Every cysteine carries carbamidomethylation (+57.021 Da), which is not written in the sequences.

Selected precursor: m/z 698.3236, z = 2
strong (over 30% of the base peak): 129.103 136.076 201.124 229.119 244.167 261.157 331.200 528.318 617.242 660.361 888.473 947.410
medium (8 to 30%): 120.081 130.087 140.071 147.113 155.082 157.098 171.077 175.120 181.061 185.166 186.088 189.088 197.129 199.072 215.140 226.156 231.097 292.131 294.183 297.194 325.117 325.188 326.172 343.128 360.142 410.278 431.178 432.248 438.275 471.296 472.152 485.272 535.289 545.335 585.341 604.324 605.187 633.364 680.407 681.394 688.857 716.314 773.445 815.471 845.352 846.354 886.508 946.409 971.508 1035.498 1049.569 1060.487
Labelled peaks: {"244.167": "y2", "888.473": "y8", "660.361": "y6", "129.103": "y1-H2O", "331.200": "y3", "147.113": "y1", "432.248": "y4", "773.445": "y7", "545.335": "y5", "605.187": "b6-H2O", "130.087": "y1-NH3", "226.156": "y2-H2O", "199.072": "b2-H2O", "343.128": "b4-H2O", "971.508": "y9-CH4SO", "189.088": "a2"}
Top candidate: ESGSM[+15.9949]DLDITSPK
Chance of being right: 0.99
Could also be: none close
Chemical formula: C56H94N14O25S
Precursor error: +6.5 ppm
Matched intensity: 30%
Backbone bonds with an ion: 8 of 12
Neutral mass: 1394.633 Da
Stretches of unproven order: E1-M5

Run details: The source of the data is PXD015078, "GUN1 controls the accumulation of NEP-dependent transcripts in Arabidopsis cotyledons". Species: Arabidopsis thaliana. Sample details: strain: Col-0; genotype: wild type; material: seedlings (cotyledons); treatment: none (no lincomycin); time: 6 days after sowing; extract: soluble protein fraction. The digestion used trypsin. Note that the instrument was Q Exactive.